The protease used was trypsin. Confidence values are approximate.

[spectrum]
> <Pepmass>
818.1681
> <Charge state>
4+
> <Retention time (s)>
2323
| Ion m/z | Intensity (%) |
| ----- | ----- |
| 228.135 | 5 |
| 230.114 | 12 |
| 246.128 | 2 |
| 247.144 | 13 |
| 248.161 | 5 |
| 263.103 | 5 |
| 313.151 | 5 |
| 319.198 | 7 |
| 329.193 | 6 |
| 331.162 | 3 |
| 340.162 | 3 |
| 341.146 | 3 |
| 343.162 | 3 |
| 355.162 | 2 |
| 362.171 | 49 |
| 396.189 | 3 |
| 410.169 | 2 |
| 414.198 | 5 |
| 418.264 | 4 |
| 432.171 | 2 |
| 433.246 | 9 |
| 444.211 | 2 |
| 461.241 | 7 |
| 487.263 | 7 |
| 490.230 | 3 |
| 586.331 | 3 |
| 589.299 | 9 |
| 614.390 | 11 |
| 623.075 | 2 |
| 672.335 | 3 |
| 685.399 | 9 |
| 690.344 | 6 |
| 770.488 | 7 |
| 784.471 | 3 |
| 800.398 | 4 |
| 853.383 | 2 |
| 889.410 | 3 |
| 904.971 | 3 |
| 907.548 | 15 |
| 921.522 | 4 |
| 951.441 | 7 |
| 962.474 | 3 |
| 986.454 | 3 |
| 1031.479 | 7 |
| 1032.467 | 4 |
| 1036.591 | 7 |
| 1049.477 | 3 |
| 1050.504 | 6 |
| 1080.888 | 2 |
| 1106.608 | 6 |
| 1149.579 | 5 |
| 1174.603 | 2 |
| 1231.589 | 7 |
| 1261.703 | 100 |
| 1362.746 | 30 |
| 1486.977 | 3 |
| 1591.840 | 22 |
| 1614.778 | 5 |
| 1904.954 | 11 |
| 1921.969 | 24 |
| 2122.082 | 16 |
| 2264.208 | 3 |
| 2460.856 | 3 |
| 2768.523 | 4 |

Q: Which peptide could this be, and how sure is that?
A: {"VFDVQTQSGSVTVNSETQTPQEHRPVVATK": 0.99}

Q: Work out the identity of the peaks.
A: int. VQ 228.14, int. QT 230.11, b2 247.14, y2 248.16, int. FD 263.10, int. TQT-H2O 313.15, y3 319.20, int. TQT 331.16, int. DVQ 343.16, int. PQE 355.16, b3 362.17, y4 418.26, int. NSET 432.17, a4 433.25, int. DVQT 444.21, b4 461.24, int. FDVQ 490.23, b5 589.30, y6 614.39, b6-H2O 672.34, b6 690.34, y7 770.49, b7-H2O 800.40, y8 907.55, b10-H2O 1031.48, b10-NH3 1032.47, y9 1036.59, y22-NH3(2+) 1174.60, b12-H2O 1231.59, y11 1261.70, y12 1362.75, y14 1591.84, y17-NH3 1904.95, y17 1921.97, y19 2122.08

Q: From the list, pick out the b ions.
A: b2, b3, b4, b5 and b6.

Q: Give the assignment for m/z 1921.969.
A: m/z 1921.969 corresponds to y17, i.e. the last 17 residues (NSETQTPQEHRPVVATK), charge 1+.

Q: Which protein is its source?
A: SH3_10 domain-containing protein (A0A5K4F489), residues 1781 to 1810.

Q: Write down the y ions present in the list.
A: y2, y3, y4, y6, y7, y8, y9, y11, y12, y14, y17 and y19.